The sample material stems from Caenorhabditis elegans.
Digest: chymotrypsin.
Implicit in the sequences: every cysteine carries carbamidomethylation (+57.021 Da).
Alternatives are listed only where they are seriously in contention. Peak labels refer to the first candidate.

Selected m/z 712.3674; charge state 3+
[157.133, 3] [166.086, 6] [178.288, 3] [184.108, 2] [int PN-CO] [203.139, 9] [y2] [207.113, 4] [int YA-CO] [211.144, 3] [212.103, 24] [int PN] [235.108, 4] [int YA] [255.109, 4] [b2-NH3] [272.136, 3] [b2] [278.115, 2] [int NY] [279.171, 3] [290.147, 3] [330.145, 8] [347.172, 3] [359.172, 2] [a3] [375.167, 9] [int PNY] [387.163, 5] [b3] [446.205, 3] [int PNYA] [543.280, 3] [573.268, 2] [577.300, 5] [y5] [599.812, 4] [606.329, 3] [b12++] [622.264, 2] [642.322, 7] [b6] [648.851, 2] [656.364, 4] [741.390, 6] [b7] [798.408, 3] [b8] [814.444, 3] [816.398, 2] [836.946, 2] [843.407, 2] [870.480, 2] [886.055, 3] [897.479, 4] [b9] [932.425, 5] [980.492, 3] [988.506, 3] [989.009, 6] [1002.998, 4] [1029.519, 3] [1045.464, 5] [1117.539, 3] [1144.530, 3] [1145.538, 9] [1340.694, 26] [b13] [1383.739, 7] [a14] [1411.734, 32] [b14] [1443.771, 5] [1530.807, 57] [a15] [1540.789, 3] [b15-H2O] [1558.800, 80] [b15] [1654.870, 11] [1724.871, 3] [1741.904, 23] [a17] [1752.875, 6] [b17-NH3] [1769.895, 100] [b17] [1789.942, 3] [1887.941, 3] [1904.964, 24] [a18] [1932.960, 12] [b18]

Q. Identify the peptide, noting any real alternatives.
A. DRDLAAVGVGRTEAFPNYAL 99%